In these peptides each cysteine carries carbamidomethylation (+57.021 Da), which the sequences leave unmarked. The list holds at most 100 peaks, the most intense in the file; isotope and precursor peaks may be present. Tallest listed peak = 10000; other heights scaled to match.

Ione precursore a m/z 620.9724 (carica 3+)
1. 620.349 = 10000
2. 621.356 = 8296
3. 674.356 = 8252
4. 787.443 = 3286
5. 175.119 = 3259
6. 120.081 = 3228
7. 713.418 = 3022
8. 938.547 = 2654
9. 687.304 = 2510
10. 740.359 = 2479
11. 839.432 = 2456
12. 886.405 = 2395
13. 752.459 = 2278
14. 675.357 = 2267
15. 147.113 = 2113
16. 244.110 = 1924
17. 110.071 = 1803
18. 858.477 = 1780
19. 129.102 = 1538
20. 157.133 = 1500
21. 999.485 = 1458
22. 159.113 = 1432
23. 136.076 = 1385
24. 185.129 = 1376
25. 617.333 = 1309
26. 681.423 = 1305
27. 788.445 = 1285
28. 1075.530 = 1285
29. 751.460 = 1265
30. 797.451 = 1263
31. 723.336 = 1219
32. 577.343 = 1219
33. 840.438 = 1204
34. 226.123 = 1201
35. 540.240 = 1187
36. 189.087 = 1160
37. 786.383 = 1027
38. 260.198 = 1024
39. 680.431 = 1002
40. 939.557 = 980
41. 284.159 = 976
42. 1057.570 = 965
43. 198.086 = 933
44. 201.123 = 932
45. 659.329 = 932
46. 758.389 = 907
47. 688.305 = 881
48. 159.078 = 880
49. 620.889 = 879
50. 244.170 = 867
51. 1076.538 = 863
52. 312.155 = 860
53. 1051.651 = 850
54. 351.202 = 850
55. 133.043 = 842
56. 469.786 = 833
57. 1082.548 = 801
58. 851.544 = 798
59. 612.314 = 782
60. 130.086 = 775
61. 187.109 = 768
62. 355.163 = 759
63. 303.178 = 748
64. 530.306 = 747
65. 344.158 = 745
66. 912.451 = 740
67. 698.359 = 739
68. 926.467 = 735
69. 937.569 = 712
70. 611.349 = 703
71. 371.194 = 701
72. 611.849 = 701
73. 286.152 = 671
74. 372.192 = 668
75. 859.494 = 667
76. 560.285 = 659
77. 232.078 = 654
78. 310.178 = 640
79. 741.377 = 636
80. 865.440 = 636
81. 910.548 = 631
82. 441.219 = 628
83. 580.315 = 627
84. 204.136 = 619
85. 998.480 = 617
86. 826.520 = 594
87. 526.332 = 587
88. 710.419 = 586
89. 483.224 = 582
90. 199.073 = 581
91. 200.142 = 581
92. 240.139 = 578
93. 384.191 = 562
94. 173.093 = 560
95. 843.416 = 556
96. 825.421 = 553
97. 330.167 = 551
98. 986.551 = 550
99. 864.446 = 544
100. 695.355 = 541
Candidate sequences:
1. PAADQGFVGCALGSNIQR 99%
Elemental formula: C78H125N25O26S; Explained intensity: 29%; Backbone bonds with an ion: 14 of 17; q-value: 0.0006; Protein match: Methanethiol oxidase (SELENBP1, Q2KJ32); Protein positions: 259-276; Cleavage: one end was not made by the enzyme; Residues whose order the peaks leave open: P1-A3, N15-I16
Assignments:
120.081	Imm-F
133.043	Imm-C(cam)
175.119	y1
240.139	b3
286.152	y2-NH3
303.178	y2
355.163	b4
483.224	b5
530.306	y4
540.240	b6
617.333	y5
674.356	y6
675.357	y6 13C
687.304	b7
688.305	b7 13C
758.389	a8
786.383	b8
787.443	y7
788.445	y7 13C
843.416	b9
858.477	y8
1075.530	y10
1076.538	y10 13C

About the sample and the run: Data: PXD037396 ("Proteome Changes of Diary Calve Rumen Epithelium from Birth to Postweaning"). The sample was taken from Bos taurus. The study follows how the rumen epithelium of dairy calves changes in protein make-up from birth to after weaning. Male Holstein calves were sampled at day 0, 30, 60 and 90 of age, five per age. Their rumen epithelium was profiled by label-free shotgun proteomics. The proteins were cleaved with trypsin. The fragmentation method was HCD, and the measurements were made on Q Exactive HF.